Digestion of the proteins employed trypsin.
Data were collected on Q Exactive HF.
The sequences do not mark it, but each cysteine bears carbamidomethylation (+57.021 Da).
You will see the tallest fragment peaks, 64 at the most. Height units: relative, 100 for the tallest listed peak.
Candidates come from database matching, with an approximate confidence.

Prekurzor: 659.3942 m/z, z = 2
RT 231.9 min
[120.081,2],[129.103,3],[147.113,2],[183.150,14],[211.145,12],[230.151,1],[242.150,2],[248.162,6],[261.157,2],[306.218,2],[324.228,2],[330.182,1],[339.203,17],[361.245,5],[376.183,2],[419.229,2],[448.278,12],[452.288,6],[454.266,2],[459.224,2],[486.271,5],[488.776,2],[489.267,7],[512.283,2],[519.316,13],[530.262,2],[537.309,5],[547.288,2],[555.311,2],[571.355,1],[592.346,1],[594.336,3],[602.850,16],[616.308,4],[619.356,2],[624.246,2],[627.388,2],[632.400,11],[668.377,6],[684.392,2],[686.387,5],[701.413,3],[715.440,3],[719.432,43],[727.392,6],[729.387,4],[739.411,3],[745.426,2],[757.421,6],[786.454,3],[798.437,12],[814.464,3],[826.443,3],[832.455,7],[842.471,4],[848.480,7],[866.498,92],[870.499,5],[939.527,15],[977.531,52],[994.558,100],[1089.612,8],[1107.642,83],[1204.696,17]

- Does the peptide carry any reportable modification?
  Modifications to report: none.

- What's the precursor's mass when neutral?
  By the relation M = (m/z − 1.00728) × 2, M is 1316.774 Da.

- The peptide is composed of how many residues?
  Length: 12 residues.

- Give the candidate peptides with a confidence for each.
  LPLQFSLASLTK
Match probability: 99%

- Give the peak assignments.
  imm F 120.081
y_1-H2O 129.103
y_1 147.113
a_2 183.150
b_2 211.145
y_2-H2O 230.151
internal LQ 242.150
y_2 248.162
b_3-H2O 306.218
b_3 324.228
internal PLQ 339.203
y_3 361.245
internal FSLA 419.229
y_4 448.278
b_4 452.288
internal PLQF 486.271
y_9-H2O^2+ 488.776
y_9-NH3^2+ 489.267
y_5 519.316
y_11-NH3^2+ 594.336
y_11^2+ 602.850
y_6 632.400
b_6-H2O 668.377
b_6 686.387
y_7 719.432
y_8 866.498
b_9-H2O 939.527
y_9-NH3 977.531
y_9 994.558
y_10 1107.642
y_11 1204.696

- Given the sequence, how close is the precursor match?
  The calculated value is m/z 659.3925, and the resulting error is +2.6 ppm.

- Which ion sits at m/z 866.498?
  Assignment for m/z 866.498: y_8, i.e. the last 8 residues (FSLASLTK), charge 1+.

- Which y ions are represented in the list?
  y1, y2, y3, y4, y5, y6, y7, y8, y9, y10 and y11.

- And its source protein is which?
  Cytochrome p450 superfamily protein (BN1205_100900, A0A125YN28, Toxoplasma gondii), residues 116 to 127.